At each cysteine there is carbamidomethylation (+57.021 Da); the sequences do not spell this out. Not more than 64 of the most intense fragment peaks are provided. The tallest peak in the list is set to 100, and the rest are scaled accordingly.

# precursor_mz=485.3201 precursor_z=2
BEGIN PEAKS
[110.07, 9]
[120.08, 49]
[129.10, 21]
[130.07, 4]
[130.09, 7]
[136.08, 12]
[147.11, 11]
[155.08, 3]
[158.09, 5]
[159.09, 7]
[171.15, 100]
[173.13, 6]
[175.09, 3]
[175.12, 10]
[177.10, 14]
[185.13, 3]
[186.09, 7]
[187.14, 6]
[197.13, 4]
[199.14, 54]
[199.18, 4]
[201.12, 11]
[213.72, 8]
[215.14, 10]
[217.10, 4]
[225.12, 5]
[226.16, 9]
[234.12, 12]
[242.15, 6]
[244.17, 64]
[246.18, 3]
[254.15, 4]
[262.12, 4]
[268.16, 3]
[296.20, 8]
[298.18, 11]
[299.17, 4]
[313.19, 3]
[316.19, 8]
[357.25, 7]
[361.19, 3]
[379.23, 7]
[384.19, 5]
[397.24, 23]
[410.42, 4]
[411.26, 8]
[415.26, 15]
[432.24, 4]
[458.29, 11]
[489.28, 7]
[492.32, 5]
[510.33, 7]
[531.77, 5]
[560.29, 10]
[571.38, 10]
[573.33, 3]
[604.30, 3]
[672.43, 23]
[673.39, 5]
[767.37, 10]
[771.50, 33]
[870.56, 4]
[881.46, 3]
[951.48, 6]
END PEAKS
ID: VVVTITLPK
Match confidence: 0.99
Other candidates: none
PTMs: none; Calculated mass: 968.6270 Da; Matched intensity: 58%; Bonds covered: 8 of 8; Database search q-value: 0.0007
Interpreted peaks: y1 = 147.11, y2 = 244.17, y3 = 357.25, y4 = 458.29, y5 = 571.38, y6 = 672.43, y7 = 771.50, y8 = 870.56, b2 = 199.14, y1-H2O = 129.10, y1-NH3 = 130.09, y2-H2O = 226.16, a2 = 171.15, VT-CO internal = 173.13, TI-CO internal = 187.14, TI-H2O internal = 197.13, VT internal = 201.12, TI internal = 215.14, TIT-H2O internal = 298.18, TIT internal = 316.19, VTIT internal = 415.26

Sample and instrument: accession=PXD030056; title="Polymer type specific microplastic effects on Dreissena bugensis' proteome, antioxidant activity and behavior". Sample from Dreissena rostriformis bugensis. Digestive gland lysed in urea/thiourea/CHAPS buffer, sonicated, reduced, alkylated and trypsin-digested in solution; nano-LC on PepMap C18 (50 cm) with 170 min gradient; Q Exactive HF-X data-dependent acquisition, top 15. Sample conditions: material: digestive gland. Enzyme: trypsin. Mass spectrometer used: Q Exactive HF-X.